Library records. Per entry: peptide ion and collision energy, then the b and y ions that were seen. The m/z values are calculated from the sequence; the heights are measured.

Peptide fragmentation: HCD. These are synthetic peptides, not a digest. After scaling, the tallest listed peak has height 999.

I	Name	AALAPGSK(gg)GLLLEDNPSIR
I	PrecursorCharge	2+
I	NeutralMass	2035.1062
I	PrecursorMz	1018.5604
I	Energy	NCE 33
       m/z  intensità assegnazione
   143.081         40         b2
   175.119         60         y1
   256.166        370         b3
   327.203         60         b4
   375.235         10         y3
   472.288        140         y4
   568.309         20         b7
   586.331        380         y5
   701.358        120         y6
   734.910         20    y12(2+)
   778.426         40    y13(2+)
   806.936         20    y14(2+)
   810.447         20         b8
   830.400        180         y7
   855.463        999    y15(2+)
   890.981        130    y16(2+)
   943.484        270         y8
  1056.568        270         y9
  1169.652        100        y10
  1226.674        400        y11
  1468.812         60        y12
  1555.844         40        y13
  1612.865         80        y14
  1709.918        360        y15
  1780.955         20        y16
//

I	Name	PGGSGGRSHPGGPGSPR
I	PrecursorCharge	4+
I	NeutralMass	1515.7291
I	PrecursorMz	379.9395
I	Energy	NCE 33
       m/z  intensità assegnazione
   155.081        310         b2
   175.119         80         y1
   212.103        190         b3
   257.143        190     y5(2+)
   265.128         20     b9(3+)
   272.172        120         y2
   285.143         20     b7(2+)
   285.653         20     y6(2+)
   299.135         30         b4
   316.486         40    b11(3+)
   328.659         20     b8(2+)
   335.493         30    b12(3+)
   356.156         20         b5
   359.204         60         y3
   362.690        270     y8(2+)
   397.189        350     b9(2+)
   416.225        430         y4
   454.892         20    y15(3+)
   473.899         30    y16(3+)
   474.226         60    b11(2+)
   474.736         10    y10(2+)
   502.736         50    b12(2+)
   513.278        340         y5
   569.279         20         b7
   570.299        450         y6
   581.297         20    y12(2+)
   609.808         50    y13(2+)
   627.321        999         y7
   653.324         50    y14(2+)
   656.311         30         b8
   724.374        130         y8
   793.370         60         b9
//

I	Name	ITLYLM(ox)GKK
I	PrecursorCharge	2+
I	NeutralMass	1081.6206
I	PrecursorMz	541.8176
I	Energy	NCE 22
       m/z  intensità assegnazione
   147.113        160         y1
   215.139        679         b2
   328.223         60         b3
   332.229         60         y3
   378.210         40     y6(2+)
   434.752        699     y7(2+)
   479.265        110         y4
   485.276        779     y8(2+)
   491.286         50         b4
   592.349        230         y5
   604.370         20         b5
   751.406         30         b6
   755.412        549         y6
   868.496        999         y7
   936.522         90         b8
   969.544        290         y8
//

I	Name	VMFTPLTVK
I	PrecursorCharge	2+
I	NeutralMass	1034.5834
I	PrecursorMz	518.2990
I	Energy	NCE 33
       m/z  intensità assegnazione
   147.113         70         y1
   231.116        350         b2
   246.181         50         y2
   279.186         50     y5(2+)
   347.229        200         y3
   378.185         30         b3
   460.313         20         y4
   479.232         20         b4
   557.366        849         y5
   658.413        360         y6
   805.482        999         y7
   936.522        230         y8
//

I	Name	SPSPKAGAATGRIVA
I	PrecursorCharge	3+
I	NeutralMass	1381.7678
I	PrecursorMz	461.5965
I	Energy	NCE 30
       m/z  intensità assegnazione
   185.092        849         b2
   189.123         50         y2
   272.124        120         b3
   308.692        130     y6(2+)
   348.687         80     b8(2+)
   507.806        370    y11(2+)
   515.330        739         y5
   541.291        140    b12(2+)
   556.333        919    y12(2+)
   568.309         40         b6
   597.833        210    b13(2+)
   599.849        979    y13(2+)
   616.378        999         y6
   625.330         70         b7
   647.367         90    b14(2+)
   648.375        140    y14(2+)
   687.415        410         y7
   696.367        300         b8
   758.452        100         y8
   767.405        130         b9
   815.473        250         y9
   886.510        440        y10
  1014.605         50        y11
//

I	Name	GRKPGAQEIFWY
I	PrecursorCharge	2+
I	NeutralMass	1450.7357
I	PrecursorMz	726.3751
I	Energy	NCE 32
       m/z  intensità assegnazione
   182.081        100         y1
   214.130        110         b2
   342.225        180         b3
   348.201         60     b7(2+)
   368.160        440         y2
   412.722        430     b8(2+)
   469.264        569     b9(2+)
   496.299         40         b5
   515.229         60         y3
   542.799        500    b10(2+)
   567.336        130         b6
   635.838        290    b11(2+)
   695.395        160         b7
   824.437        749         b8
   937.521        619         b9
  1084.590        999        b10
  1270.669         40        b11
//

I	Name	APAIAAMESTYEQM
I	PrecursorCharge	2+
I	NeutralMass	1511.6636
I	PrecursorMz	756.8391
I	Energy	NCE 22
       m/z  intensità assegnazione
   150.058        369         y1
   240.134        119         b3
   278.117        999         y2
   353.218        326         b4
   407.159        217         y3
   424.255        413         b5
   495.293        315         b6
   626.333        543         b7
   755.376        391         b8
   842.408        185         b9
   887.345        174         y7
   943.455        315        b10
  1106.519        489        b11
  1235.561        695        b12
  1363.620        185        b13
//

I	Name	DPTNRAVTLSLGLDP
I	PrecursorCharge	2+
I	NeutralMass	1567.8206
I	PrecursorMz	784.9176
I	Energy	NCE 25
       m/z  intensità assegnazione
   116.071        719         y1
   213.087         80         b2
   231.098        999         y2
   314.135         40         b3
   344.182         40         y3
   401.203        120         y4
   484.762         80     b9(2+)
   514.287        100         y5
   528.278        280    b10(2+)
   571.332         50    y11(2+)
   584.820        170    b11(2+)
   601.319        140         y6
   613.330        869    b12(2+)
   655.316         70         b6
   669.872        250    b13(2+)
   727.386        969    b14(2+)
   754.384        599         b7
   815.451         50         y8
   855.432        230         b8
   968.516        839         b9
  1055.548        490        b10
  1168.632        440        b11
  1225.654        320        b12
  1338.738        609        b13
  1453.765        480        b14
//

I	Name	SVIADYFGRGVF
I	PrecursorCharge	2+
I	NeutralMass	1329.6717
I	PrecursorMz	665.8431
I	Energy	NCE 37
       m/z  intensità assegnazione
   166.086        110         y1
   187.108        669         b2
   265.155         10         y2
   300.192        220         b3
   371.229         30         b4
   478.277         40         y4
   486.256         20         b5
   535.299        280         y5
   682.367        410         y6
   796.388         10         b7
   845.430        799         y7
   960.457        689         y8
  1009.510         30         b9
  1031.495        999         y9
  1066.532         60        b10
  1144.579        380        y10
//